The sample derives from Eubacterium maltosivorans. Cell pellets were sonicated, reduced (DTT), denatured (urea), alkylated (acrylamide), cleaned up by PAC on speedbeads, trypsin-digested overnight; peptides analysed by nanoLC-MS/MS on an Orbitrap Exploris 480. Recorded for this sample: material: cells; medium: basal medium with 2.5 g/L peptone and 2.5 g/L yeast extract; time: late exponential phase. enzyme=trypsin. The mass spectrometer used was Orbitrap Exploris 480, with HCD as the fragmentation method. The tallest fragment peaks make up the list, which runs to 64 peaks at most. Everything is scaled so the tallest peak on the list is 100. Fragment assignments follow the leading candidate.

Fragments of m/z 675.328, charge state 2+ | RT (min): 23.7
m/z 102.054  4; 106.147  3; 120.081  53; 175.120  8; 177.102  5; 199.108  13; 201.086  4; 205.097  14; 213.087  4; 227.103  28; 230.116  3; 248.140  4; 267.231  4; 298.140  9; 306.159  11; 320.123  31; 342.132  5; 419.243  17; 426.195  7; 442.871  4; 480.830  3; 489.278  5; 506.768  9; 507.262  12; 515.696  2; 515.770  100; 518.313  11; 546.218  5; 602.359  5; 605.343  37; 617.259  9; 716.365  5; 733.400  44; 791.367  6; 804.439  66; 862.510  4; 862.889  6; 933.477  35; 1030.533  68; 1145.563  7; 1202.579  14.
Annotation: {"y_1 +R": 175.120, "y_2 +M": 306.159, "y_3 +L": 419.243, "y_4 +V": 518.313, "y_5 +S": 605.343, "y_6 +Q": 733.400, "y_7 +A": 804.439, "y_8 +E": 933.477, "y_9 +P": 1030.533, "y_9++": 515.770, "y_10 +D": 1145.563, "y_11 +G": 1202.579, "b_2 +FG": 205.097, "b_3 +D": 320.123, "b_5 +PE": 546.218, "b_6 +A": 617.259, "y_9-H2O++": 506.768, "y_9-NH3++": 507.262, "a_2": 177.102, "int(PE-CO)": 199.108, "int(EA)": 201.086, "int(DP)": 213.087, "int(PE)": 227.103, "int(PEA)": 298.140, "int(DPE)": 342.132, "int(PEAQ)": 426.195, "imm E": 102.054, "imm F": 120.081}
Interpretation: FGDPEAQSVLMR
Probability correct: 99%
Modified residues: none
Molecular formula: C58H92N16O19S
Theoretical neutral mass: 1348.6445 Da
Cleavages seen: 11 of 11
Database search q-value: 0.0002
Source protein: Phosphoribosylamine--glycine ligase (purD, A0A4V1GLX6)
Organism: Eubacterium maltosivorans
Precursor neutral mass: 1348.641 Da
Stretches of unproven order: none